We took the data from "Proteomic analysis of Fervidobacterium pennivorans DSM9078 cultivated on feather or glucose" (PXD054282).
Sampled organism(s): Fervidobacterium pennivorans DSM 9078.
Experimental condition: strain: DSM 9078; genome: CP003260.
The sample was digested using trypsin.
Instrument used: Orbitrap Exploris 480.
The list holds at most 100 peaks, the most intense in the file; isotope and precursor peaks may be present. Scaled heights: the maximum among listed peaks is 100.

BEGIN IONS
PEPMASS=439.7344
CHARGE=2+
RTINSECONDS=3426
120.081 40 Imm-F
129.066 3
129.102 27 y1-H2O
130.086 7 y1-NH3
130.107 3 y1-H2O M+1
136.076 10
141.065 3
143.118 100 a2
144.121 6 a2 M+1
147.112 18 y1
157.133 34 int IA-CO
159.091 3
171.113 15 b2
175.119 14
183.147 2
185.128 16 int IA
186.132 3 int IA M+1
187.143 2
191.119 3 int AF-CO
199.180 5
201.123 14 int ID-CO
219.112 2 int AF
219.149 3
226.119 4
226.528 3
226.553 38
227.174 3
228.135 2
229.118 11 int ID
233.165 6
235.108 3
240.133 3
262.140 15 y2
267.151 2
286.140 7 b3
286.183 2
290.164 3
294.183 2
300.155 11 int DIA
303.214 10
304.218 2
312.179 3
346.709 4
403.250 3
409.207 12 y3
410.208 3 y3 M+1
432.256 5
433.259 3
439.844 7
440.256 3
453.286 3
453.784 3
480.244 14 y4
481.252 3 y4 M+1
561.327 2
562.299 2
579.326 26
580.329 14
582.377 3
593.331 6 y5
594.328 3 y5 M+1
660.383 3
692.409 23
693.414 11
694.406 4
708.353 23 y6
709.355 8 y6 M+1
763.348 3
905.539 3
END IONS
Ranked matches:
1) GIDIAFDK, confident, 99%
PTMs: none | Monoisotopic mass: 877.4545 Da | Mass error: -0.3 ppm | Matched intensity: 61% | Neutral mass: 877.454 Da | Termini: one end was not made by the enzyme